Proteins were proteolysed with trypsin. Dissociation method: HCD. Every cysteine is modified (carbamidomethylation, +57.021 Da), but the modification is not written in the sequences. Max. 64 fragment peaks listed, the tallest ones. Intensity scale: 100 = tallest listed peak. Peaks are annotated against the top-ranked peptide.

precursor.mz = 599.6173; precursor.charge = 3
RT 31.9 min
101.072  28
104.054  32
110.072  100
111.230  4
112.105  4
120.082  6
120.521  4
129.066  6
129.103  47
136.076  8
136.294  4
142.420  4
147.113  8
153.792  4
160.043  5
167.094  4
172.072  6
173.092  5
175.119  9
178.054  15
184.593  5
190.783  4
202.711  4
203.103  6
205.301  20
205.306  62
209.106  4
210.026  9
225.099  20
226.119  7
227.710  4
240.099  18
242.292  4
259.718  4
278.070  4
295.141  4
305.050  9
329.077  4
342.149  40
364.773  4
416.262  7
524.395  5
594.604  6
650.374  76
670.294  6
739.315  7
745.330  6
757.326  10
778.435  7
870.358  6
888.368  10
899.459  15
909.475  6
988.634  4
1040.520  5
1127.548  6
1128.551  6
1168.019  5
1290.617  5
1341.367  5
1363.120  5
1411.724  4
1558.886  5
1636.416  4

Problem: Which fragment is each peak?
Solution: {"175.119": "y_1", "416.262": "y_3", "650.374": "y_5", "778.435": "y_6", "909.475": "y_7", "1040.520": "y_8", "1127.548": "y_9", "1290.617": "y_10", "225.099": "b_2", "670.294": "b_6", "757.326": "b_7", "888.368": "b_8", "739.315": "b_7-H2O", "870.358": "b_8-H2O", "226.119": "PQ internal", "101.072": "Imm-Q", "104.054": "Imm-M", "110.072": "Imm-H", "136.076": "Imm-Y", "1128.551": "y_9 13C"}

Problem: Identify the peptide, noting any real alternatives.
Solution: HSGPQYSMMQPHLQR, confident